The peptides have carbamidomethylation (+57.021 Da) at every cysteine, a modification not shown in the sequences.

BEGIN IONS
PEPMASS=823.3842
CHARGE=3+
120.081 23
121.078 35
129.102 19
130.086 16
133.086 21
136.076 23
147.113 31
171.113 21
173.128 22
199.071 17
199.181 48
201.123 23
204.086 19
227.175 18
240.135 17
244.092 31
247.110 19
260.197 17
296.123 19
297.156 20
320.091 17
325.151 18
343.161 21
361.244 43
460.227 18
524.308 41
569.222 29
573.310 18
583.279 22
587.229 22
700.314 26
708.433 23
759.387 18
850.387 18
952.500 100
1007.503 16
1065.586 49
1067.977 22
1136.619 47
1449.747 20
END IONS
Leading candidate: ENVEDLGM(ox)DPSEALEDALYTLK
Posterior probability: 99%
Also possible: nothing close
Mods: oxidation on M8; Chemical formula: C105H166N24O42S; Calculated mass: 2467.1312 Da; Intensity explained: 59%; Residues the ladder does not order: E1-N2, E4-D5, G7-D9, P10-E12, E15-D16, A17-L18
Ion assignments: 129.102 = y1-H2O; 130.086 = y1-NH3; 136.076 = immonium Y; 147.113 = y1; 171.113 = int(LG); 244.092 = b2; 260.197 = y2; 320.091 = int(GM(ox)D); 325.151 = b3-H2O; 343.161 = b3; 361.244 = y3; 524.308 = y4; 569.222 = b5-H2O; 587.229 = b5; 700.314 = b6; 708.433 = y6; 952.500 = y8; 1065.586 = y9; 1136.619 = y10; 1449.747 = y13

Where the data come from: Taxon: Arabidopsis thaliana. Recorded for this sample: material: aerial parts; treatment: wind 4 m/s for 5 min; genotype: MKK2-TurboID transgenic. MS/MS acquired on Orbitrap Fusion Lumos.